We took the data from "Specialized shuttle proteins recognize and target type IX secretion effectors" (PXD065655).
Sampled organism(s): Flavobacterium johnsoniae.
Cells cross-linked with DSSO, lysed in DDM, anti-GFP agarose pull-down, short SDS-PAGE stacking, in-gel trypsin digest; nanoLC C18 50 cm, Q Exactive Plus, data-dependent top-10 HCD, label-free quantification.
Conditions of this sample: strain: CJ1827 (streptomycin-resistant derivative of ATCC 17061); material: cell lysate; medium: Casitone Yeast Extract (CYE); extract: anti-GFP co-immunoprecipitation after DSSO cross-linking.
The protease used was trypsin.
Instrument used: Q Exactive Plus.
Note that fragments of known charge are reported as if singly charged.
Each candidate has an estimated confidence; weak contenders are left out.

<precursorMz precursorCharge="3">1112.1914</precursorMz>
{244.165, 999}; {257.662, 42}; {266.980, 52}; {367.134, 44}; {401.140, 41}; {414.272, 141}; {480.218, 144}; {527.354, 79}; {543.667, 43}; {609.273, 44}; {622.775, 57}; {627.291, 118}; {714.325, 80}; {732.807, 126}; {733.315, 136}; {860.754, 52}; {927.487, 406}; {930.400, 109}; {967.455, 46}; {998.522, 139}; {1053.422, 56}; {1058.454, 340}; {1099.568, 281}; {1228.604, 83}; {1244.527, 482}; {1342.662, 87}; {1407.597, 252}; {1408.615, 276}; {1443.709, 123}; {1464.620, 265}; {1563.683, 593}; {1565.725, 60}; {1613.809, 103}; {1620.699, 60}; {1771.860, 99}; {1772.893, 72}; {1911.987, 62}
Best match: HGGDIFSTDQWYGVGTGLTNETAGNNDLGIPK
ID confidence: high, 99%
Other candidates: none close
Modifications: none
Precursor mass error: -0.4 ppm
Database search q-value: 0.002
From protein: SusC-like TonB-dependent receptor (Fjoh_0403, A5FMY7)
Location: 922-953
Taxon: Flavobacterium johnsoniae
Residues whose order the peaks leave open: H1-D4, T8-D9, G17-L18, G24-D27, G29-I30, P31-K32
Ions assigned: y2 = 244.165; b14 = 1563.683; b11 = 1244.527; y9 = 927.487; b10 = 1058.454; y11 = 1099.568; b13 = 1464.620; b12 = 1407.597; b5 = 480.218; y4 = 414.272; y10 = 998.522; b13^2+i = 733.315; b13^2 = 732.807; y14 = 1443.709; b6 = 627.291; b9 = 930.400; y16 = 1613.809; y18 = 1771.860; y13 = 1342.662; y12 = 1228.604; b7 = 714.325; y5 = 527.354; b15 = 1620.699; b11^2 = 622.775; b6-H2O = 609.273; b4 = 367.134; int. GNND = 401.140